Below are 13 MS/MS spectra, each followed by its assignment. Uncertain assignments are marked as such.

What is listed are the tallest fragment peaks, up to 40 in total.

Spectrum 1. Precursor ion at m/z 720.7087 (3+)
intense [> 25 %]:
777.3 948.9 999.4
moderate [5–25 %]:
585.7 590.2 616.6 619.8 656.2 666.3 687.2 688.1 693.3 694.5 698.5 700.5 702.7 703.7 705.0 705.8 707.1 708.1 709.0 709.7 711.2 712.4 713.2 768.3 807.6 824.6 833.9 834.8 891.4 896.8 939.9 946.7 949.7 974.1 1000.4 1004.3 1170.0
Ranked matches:
- YTDDLELEDAVHTAILTLK (90%)
Modified residues: none | Chemical formula: C96H154N22O34 | Matched intensity: 47% | Protein: Proteasome subunit alpha type (SELMODRAFT_177615, D8S7M6)
Fragment annotation: 590.2 -> b5-H2O | 656.2 -> y12 2+ | 712.4 -> y13 2+ | 777.3 -> y14 2+ | 833.9 -> y15 2+ | 891.4 -> y16 2+ or b16-H2O 2+ | 948.9 -> y17 2+ | 999.4 -> y18 2+

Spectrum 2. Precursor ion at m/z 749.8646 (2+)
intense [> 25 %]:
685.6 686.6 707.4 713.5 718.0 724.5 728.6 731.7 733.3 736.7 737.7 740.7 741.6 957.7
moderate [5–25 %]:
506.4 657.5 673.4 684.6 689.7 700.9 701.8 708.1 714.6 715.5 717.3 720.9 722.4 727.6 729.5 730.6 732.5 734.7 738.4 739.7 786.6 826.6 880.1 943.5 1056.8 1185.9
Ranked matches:
- GKQEVMIGYSDSGK (99%)
Modified residues: none | Chemical formula: C63H103N17O23S | Matched intensity: 26%
Fragment annotation: 657.5 -> y12 2+ | 673.4 -> b6 | 713.5 -> y7 | 714.6 -> y7 isotope | 740.7 -> precursor-H2O 2+ | 786.6 -> b7 | 826.6 -> y8 | 957.7 -> y9 | 1056.8 -> y10 | 1185.9 -> y11

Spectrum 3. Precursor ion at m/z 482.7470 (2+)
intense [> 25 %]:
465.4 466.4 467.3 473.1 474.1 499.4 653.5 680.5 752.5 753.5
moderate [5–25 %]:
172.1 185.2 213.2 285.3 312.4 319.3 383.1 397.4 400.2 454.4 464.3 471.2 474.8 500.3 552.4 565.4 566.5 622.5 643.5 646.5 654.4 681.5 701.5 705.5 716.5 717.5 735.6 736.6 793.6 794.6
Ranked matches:
- GNLDVFSGR (99%)
Modified residues: none | Chemical formula: C41H65N13O14 | Matched intensity: 57% | Protein: PLAT domain-containing protein (SELMODRAFT_17235, D8RBL8)
Fragment annotation: 172.1 -> b2 | 285.3 -> b3 | 319.3 -> y3 | 397.4 -> y7 2+ | 400.2 -> b4 | 454.4 -> y8 2+ | 466.4 -> y4 | 467.3 -> y4 isotope | 474.1 -> precursor-H2O 2+ | 499.4 -> b5 | 500.3 -> b5 isotope | 565.4 -> y5 | 566.5 -> y5 isotope | 646.5 -> b6 | 680.5 -> y6 | 681.5 -> y6 isotope | 705.5 -> a7 | 716.5 -> b7-NH3 | 793.6 -> y7 | 794.6 -> y7 isotope

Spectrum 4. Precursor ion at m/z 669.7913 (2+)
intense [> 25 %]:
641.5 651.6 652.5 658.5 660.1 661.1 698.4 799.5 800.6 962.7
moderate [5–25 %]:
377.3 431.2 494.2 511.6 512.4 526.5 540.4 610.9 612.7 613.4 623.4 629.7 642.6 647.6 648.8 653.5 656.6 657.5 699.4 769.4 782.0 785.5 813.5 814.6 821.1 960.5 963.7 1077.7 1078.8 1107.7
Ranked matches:
- GGFDYTGDFFGR (99%)
Modified residues: none | Chemical formula: C62H79N15O19 | Matched intensity: 65%
Fragment annotation: 377.3 -> b4 | 512.4 -> a5 | 526.5 -> y4 | 540.4 -> b5 | 623.4 -> b6-H2O or y5-H2O | 641.5 -> y5 | 642.6 -> y5 isotope | 661.1 -> precursor-H2O 2+ | 698.4 -> y6 | 699.4 -> y6 isotope | 785.5 -> a8 | 799.5 -> y7 | 800.6 -> y7 isotope | 813.5 -> b8 | 960.5 -> b9 | 962.7 -> y8 | 963.7 -> y8 isotope | 1077.7 -> y9 | 1078.8 -> y9 isotope | 1107.7 -> b10

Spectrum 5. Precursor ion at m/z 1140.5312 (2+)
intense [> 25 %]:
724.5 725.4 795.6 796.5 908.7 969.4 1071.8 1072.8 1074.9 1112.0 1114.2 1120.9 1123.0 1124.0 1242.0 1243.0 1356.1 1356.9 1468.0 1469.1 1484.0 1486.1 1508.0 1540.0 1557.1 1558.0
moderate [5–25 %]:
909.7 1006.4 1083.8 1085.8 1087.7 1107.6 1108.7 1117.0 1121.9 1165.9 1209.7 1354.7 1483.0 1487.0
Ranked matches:
- VYSMDNTIDGLYIAPAFM[+15.9949]DK (90%)
Modified residues: oxidation on M18 | Chemical formula: C102H154N22O33S2 | Matched intensity: 59%
Fragment annotation: 724.5 -> y6 | 725.4 -> y6 isotope | 795.6 -> y7 | 796.5 -> y7 isotope | 908.7 -> y8 | 909.7 -> y8 isotope | 1071.8 -> y9 | 1072.8 -> y9 isotope | 1209.7 -> b11 | 1242.0 -> y11 | 1243.0 -> y11 isotope | 1354.7 -> b12-H2O | 1356.9 -> y12 | 1468.0 -> b13-H2O | 1469.1 -> b13-H2O isotope | 1486.1 -> b13 | 1487.0 -> b13 isotope | 1540.0 -> b14-NH3 | 1557.1 -> b14 | 1558.0 -> b14 isotope

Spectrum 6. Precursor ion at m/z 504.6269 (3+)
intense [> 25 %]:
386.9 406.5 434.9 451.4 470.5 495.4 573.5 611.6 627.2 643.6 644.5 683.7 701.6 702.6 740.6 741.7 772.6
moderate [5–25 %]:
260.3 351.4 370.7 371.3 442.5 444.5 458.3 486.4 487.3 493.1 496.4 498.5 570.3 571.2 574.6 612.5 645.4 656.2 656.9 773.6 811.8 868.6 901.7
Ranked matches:
- LLEAAIEAGAEAIIK (99%)
Modified residues: none | Chemical formula: C68H118N16O22 | Matched intensity: 83%
Fragment annotation: 260.3 -> y2 | 351.4 -> y7 2+ | 386.9 -> y8 2+ | 406.5 -> b8 2+ | 434.9 -> b9 2+ | 442.5 -> y9-H2O 2+ | 444.5 -> y4 | 451.4 -> y9 2+ | 470.5 -> b10 2+ | 498.5 -> b5 | 573.5 -> y5 | 574.6 -> y5 isotope | 611.6 -> b6 | 612.5 -> b6 isotope | 627.2 -> b13 2+ | 643.6 -> y13 2+ | 644.5 -> y6 | 645.4 -> y6 isotope | 683.7 -> b14 2+ | 701.6 -> y7 | 702.6 -> y7 isotope | 740.6 -> b7 | 741.7 -> b7 isotope | 772.6 -> y8 | 868.6 -> b9 | 901.7 -> y9

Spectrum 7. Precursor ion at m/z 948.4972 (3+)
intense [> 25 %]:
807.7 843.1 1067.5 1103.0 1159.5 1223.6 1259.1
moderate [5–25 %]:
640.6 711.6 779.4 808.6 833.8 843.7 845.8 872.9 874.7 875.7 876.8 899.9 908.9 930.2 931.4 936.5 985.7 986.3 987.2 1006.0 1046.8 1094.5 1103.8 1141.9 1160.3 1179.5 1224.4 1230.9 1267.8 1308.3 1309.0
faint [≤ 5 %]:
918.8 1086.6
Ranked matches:
- DIVAQIAYATIAGDVIMAAAYAHELPR (90%)
Modified residues: none | Chemical formula: C128H203N33O38S | Matched intensity: 71%
Fragment annotation: 640.6 -> b6 | 711.6 -> b7 | 807.7 -> y15 2+ | 843.1 -> y16 2+ | 872.9 -> y25 3+ | 874.7 -> b8 | 899.9 -> y17 2+ | 985.7 -> y19 2+ | 1046.8 -> b10 | 1067.5 -> y20 2+ | 1103.0 -> y21 2+ | 1141.9 -> b11-H2O | 1159.5 -> y22 2+ | 1223.6 -> y23 2+ | 1230.9 -> b12 | 1259.1 -> y24 2+ | 1308.3 -> y25 2+

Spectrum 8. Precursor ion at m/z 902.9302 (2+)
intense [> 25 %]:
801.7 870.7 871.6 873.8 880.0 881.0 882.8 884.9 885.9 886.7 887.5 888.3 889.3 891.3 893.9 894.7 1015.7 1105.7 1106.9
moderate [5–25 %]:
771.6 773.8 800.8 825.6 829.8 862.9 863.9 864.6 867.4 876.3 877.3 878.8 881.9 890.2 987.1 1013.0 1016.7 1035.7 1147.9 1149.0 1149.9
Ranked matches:
- KDGVEELEDQEEGVTK (90%)
Modified residues: none | Chemical formula: C74H121N19O33 | Matched intensity: 13% | Protein: Uncharacterized protein (SELMODRAFT_25835, D8SBY9)
Fragment annotation: 771.6 -> b7 | 893.9 -> precursor-H2O 2+ | 1015.7 -> b9 | 1016.7 -> b9 isotope

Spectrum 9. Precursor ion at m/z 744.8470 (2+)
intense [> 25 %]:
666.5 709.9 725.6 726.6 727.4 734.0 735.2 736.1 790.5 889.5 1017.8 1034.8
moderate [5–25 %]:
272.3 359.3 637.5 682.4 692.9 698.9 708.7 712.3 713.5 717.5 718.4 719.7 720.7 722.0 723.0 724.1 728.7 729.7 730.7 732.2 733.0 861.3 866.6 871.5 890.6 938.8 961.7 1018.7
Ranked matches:
- DENLGAVEQAGEEK (90%)
Modified residues: none | Chemical formula: C60H97N17O27 | Matched intensity: 21% | Protein: Uncharacterized protein (SELMODRAFT_441340, D8RIQ7)
Fragment annotation: 359.3 -> b3 | 682.4 -> b7-NH3 | 736.1 -> precursor-H2O 2+ | 790.5 -> y7 | 871.5 -> y8-H2O | 889.5 -> y8 | 890.6 -> y8 isotope | 1017.8 -> y10 | 1018.7 -> y10 isotope

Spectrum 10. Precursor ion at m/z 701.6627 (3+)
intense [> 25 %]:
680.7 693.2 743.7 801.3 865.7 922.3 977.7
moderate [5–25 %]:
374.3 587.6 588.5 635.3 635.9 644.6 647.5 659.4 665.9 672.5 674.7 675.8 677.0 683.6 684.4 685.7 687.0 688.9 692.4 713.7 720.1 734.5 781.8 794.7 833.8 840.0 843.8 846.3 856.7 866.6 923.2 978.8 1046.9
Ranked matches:
- M[+15.9949]LLEDPTHLGM[+15.9949]VSLDEDR (99%)
Modified residues: oxidation on M1 and oxidation on M11 | Chemical formula: C87H143N23O33S2 | Matched intensity: 39%
Fragment annotation: 374.3 -> b3 | 635.3 -> y11-H2O 2+ | 644.6 -> y11 2+ | 647.5 -> y5 | 685.7 -> b12 2+ or y12-H2O 2+ | 720.1 -> b13-H2O 2+ | 734.5 -> y6 | 743.7 -> y13 2+ | 801.3 -> y14 2+ | 865.7 -> y15 2+ | 922.3 -> y16 2+

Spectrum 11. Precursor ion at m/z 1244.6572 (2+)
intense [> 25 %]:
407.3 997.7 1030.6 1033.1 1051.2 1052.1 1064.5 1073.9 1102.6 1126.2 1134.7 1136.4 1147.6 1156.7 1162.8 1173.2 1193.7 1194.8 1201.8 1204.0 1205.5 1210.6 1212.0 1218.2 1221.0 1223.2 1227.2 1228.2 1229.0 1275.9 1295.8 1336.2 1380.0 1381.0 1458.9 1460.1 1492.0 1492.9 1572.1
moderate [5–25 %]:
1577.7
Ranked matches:
- QFTPTAGTLIYNAISSTTTIFQL (60%)
Fragment annotation: 407.3 -> y3 | 997.7 -> y9 | 1030.6 -> b10 | 1193.7 -> b11 | 1295.8 -> y12 | 1458.9 -> y13 | 1492.0 -> b14 | 1492.9 -> b14 isotope | 1572.1 -> y14

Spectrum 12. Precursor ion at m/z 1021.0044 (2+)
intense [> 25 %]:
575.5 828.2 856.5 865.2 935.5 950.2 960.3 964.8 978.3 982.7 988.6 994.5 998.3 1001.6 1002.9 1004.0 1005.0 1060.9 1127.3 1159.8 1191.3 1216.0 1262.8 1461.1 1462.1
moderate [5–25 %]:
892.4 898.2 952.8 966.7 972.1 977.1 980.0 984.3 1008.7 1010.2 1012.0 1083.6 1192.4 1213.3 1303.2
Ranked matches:
- SPEPAVTGSGVANWISPSER (90%)
Modified residues: none | Chemical formula: C88H137N25O31 | Matched intensity: 18%
Fragment annotation: 575.5 -> y5 | 982.7 -> b11 | 988.6 -> y8 | 1012.0 -> precursor-H2O 2+ | 1216.0 -> y11 | 1461.1 -> y14

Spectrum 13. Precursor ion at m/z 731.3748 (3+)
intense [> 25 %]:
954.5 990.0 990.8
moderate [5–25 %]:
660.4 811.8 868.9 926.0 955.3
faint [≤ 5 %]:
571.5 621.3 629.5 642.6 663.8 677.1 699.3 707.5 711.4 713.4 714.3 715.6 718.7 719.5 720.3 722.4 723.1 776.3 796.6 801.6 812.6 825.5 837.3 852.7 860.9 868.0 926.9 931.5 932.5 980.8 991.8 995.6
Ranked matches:
- DVAGDIAEEVSLIDQFTNKK (90%)
Modified residues: none | Chemical formula: C95H154N24O35 | Matched intensity: 56% | Protein: phenylalanine--tRNA ligase (SELMODRAFT_165422, D8QUH7)
Fragment annotation: 714.3 -> b14 2+ | 811.8 -> y14 2+ | 868.0 -> y15 2+ | 954.5 -> y17 2+ | 990.0 -> y18 2+

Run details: The sample was sourced from Selaginella moellendorffii. Cleaved with trypsin. The peptides were measured on Orbitrap Fusion Lumos. Low-resolution MS/MS; allow 0.5 m/z on fragment masses.